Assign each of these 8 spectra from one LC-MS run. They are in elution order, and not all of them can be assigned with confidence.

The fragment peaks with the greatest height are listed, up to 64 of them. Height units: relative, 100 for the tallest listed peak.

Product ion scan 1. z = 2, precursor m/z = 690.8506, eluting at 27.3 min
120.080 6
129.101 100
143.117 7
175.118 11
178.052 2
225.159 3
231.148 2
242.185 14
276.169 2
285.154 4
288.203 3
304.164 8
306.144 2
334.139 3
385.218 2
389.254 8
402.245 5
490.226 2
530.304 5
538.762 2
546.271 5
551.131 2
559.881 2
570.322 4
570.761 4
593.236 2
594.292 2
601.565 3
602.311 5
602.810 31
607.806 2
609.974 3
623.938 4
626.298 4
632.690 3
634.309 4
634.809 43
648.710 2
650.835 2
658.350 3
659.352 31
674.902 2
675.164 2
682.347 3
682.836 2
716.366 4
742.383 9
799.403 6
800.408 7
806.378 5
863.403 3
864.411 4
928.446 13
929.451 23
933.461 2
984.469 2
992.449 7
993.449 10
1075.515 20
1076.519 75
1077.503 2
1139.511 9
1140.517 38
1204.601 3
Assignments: immonium F (120.080), y1 (175.118), b2-NH3 (225.159), b2 (242.185), y2 (288.203), y3-NH3 (385.218), b3 (389.254), y3 (402.245), b7^2 (490.226), y4 (530.304), y9-CH4SO^2 (602.311), y9^2 (634.309), b5-CH4SO (658.350), y5 (659.352), parent-NH3^2 (682.347), y6-CH4SO (742.383), y6 (806.378), y7-CH4SO (928.446), y7 (992.449), y8-CH4SO (1075.515), y8 (1139.511)
Top candidate: IKFE[Carbamidomethyl]M[Oxidation]EQNLR [low]; or IKFEM[Oxidation]E[Carbamidomethyl]QNLR [very low]
These differ only in where the modification sits.

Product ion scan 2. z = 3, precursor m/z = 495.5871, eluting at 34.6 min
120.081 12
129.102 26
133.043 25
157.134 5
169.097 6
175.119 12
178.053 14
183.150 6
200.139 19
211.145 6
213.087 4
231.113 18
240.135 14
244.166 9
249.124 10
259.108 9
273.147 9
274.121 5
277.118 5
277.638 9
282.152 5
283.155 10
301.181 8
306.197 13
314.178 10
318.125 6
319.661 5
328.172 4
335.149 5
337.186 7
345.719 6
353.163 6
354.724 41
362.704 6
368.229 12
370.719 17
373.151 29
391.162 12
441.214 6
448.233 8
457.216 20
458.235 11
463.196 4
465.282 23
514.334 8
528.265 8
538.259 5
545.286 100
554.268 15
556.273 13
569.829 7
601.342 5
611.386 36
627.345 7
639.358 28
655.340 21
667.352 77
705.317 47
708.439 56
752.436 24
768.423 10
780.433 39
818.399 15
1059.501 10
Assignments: immonium C(cam) (133.043), y1 (175.119), y4^2 (273.147), b4^2 (277.638), y2-NH3 (318.125), b2 (328.172), y2 (335.149), y5^2 (353.163), y3 (448.233), b3 (457.216), y4 (545.286), b4 (554.268), a5 (639.358), b5 (667.352), y5 (705.317), a6 (752.436), b6 (780.433), y6 (818.399)
Top candidate: [Carbamidomethyl]-NREPLIC[Carbamidomethyl]PLC[Carbamidomethyl]R [low]

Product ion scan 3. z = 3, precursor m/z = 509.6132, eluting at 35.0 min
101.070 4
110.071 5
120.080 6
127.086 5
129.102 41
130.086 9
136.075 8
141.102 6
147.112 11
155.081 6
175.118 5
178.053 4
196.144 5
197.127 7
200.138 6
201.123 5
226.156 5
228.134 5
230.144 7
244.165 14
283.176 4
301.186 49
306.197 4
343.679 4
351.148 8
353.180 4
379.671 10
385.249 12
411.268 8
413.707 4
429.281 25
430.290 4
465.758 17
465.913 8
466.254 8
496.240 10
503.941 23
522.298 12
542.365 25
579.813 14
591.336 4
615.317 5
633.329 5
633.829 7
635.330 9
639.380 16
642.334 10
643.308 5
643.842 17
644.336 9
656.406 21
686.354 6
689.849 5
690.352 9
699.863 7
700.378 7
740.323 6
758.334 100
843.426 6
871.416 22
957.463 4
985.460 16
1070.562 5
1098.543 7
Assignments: no assignments
Top candidate: no confident match

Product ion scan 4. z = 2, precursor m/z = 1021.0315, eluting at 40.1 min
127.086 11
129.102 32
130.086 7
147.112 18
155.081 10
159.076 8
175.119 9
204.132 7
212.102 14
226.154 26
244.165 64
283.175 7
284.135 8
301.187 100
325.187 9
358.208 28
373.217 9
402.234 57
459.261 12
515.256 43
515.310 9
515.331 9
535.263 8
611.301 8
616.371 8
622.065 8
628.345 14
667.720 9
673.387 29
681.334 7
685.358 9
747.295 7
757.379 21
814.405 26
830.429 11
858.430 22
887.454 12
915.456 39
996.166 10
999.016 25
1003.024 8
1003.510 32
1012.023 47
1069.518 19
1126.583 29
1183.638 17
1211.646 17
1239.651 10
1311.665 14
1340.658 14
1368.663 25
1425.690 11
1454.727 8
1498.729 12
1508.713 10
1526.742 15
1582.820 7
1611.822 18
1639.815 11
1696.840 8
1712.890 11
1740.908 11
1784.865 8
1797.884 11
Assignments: int GP-CO (127.086), y1-H2O (129.102), y1-NH3 (130.086), y1 (147.112), int GP (155.081), int GT (159.076), int PN (212.102), y2-H2O (226.154), y2 (244.165), y3-H2O (283.175), b3-NH3 (284.135), y3 (301.187), int PNL (325.187), y4 (402.234), b5 (515.256), y5 (515.310), b10^2 (535.263), y6 (616.371), b6 (628.345), y7 (673.387), b7 (757.379), a8 (830.429), b8 (858.430), parent-H2O^2 (1012.023), b10 (1069.518), y11 (1183.638), b12 (1368.663), b13 (1425.690), b14-H2O (1508.713), b14 (1526.742), a15 (1611.822), b15 (1639.815), b16 (1740.908), b17 (1797.884)
Top candidate: GSRVDIETPNLE[Carbamidomethyl]GTLTGPK [moderate]

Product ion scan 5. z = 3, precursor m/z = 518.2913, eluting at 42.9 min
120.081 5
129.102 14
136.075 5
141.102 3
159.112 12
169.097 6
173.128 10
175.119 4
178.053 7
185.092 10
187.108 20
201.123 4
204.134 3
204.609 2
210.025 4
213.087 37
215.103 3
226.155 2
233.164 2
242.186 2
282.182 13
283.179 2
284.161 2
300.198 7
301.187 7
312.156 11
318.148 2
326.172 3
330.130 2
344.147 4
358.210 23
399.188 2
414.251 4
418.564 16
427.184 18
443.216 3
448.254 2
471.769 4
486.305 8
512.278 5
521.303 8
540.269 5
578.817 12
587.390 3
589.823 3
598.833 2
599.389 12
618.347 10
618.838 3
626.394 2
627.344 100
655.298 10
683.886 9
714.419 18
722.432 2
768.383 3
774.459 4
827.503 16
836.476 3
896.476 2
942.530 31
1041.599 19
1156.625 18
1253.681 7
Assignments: no assignments
Top candidate: not identified

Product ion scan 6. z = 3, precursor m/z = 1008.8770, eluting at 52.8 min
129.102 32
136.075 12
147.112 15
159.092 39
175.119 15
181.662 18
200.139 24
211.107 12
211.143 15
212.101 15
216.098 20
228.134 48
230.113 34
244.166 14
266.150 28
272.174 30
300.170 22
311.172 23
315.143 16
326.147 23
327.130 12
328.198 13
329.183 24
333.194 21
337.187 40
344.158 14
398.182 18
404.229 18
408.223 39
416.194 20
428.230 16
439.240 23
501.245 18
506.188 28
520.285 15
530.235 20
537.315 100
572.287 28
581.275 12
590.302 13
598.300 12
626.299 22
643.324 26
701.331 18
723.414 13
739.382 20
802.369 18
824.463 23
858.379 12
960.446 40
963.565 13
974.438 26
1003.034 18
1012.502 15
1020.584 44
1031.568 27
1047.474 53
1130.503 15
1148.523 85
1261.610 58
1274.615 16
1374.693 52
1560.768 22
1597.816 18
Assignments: no assignments
Top candidate: unknown

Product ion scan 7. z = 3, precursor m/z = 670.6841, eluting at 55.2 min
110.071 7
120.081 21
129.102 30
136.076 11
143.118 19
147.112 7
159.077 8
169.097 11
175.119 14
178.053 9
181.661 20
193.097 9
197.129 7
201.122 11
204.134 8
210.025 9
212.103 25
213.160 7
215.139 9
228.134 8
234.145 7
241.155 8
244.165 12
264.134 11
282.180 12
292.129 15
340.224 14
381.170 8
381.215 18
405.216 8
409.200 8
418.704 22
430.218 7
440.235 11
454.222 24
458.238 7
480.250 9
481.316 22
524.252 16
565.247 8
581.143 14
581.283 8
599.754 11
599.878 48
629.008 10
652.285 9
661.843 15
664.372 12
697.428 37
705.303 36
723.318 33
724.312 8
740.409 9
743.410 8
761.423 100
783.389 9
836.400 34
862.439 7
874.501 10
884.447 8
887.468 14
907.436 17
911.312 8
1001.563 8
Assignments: y1-H2O (129.102), immonium Y (136.076), y1 (147.112), a1 (193.097), y2 (234.145), a2 (264.134), int ALP (282.180), b2 (292.129), y7^2 (381.215), b3 (405.216), y4 (480.250), b4 (565.247), y6 (664.372), y7-CH4SO (697.428), b6-H2O (705.303), b6 (723.318), y7-H2O (743.410), y7 (761.423), b7 (836.400), y8 (874.501), b8 (907.436)
Top candidate: [Carbamidomethyl]-YAIC[Carbamidomethyl]SALAASALPALVM[Oxidation]SK [moderate]

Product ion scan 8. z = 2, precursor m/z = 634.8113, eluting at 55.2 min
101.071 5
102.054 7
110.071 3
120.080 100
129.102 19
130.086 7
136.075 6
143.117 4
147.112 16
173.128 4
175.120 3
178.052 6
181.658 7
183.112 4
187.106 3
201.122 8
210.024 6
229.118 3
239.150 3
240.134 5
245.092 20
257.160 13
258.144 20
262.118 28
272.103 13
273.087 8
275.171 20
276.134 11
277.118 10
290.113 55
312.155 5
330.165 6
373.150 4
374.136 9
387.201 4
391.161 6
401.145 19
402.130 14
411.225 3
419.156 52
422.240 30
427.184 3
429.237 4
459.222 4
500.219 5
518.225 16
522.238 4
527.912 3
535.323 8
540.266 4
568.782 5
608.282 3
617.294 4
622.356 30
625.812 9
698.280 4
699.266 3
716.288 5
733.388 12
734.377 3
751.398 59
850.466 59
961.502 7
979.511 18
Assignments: immonium Q (101.071), immonium E (102.054), immonium F (120.080), y1-H2O (129.102), y1-NH3 (130.086), y1 (147.112), int SL-CO (173.128), int SL-H2O (183.112), int SL (201.122), int EV (229.118), y2-H2O (257.160), y2-NH3 (258.144), a2 (262.118), b2-H2O (272.103), b2-NH3 (273.087), y2 (275.171), int FQ (276.134), int FE (277.118), b2 (290.113), int ESL-H2O (312.155), int ESL (330.165), a3 (391.161), b3-H2O (401.145), b3-NH3 (402.130), b3 (419.156), y3 (422.240), int VESL (429.237), b4-H2O (500.219), b4 (518.225), y4 (535.323), y5 (622.356), parent-H2O^2 (625.812), b6-H2O (716.288), y6-H2O (733.388), y6-NH3 (734.377), y6 (751.398), y7 (850.466), y8-H2O (961.502), y8 (979.511)
Top candidate: [Formyl]-NFEVESLFQK [moderate]

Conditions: The sample analysed here came from Mus musculus. Sample details: material: keratinocytes; genotype: Cre-inducible TurboID-MAP3K1 transgenic. Cleavage enzyme: trypsin. Data were collected with HCD fragmentation on Orbitrap Eclipse.